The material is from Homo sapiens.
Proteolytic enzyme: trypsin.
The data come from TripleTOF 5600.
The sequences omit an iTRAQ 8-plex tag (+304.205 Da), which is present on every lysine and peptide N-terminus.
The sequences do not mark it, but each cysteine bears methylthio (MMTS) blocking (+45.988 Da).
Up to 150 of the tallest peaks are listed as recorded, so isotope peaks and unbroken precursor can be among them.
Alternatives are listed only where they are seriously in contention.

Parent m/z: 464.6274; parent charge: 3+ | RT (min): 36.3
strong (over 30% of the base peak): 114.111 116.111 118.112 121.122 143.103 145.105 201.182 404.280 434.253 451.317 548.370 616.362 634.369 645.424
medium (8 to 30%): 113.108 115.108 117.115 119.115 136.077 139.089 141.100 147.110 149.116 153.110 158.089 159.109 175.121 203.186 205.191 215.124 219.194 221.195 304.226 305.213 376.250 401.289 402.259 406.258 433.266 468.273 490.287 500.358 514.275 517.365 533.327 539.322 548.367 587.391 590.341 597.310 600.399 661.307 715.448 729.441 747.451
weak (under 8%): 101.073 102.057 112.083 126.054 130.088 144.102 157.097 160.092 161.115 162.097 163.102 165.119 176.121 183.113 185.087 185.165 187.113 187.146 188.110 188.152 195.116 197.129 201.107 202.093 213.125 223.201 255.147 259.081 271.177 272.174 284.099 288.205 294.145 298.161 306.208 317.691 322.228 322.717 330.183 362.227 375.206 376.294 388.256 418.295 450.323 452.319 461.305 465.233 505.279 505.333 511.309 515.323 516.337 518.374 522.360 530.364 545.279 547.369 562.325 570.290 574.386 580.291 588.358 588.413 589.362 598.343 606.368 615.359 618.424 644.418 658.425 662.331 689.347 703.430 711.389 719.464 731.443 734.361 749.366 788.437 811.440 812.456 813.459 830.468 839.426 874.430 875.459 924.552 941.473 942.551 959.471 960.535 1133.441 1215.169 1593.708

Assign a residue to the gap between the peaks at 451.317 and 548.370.
The peaks are 97.053 apart, matching proline (P) with residue mass 97.053.

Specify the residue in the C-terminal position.
Residue: lysine (K).

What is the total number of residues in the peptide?
7 residues in total.

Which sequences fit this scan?
1) EVTIPPK: confident

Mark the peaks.
  451.317 y1+
  548.370 y2+
  645.424 y3+
  434.253 b1+
  533.327 b2+
  634.369 b3+
  747.451 b4+
  616.362 b3-H2O+
  729.441 b4-H2O+
  406.258 a1+
  505.333 a2+
  606.368 a3+
  305.213 whole tag
  113.108 tag reporter
  114.111 tag reporter
  115.108 tag reporter
  116.111 tag reporter
  117.115 tag reporter
  118.112 tag reporter
  119.115 tag reporter
  121.122 tag reporter
  452.319 y1+ 13C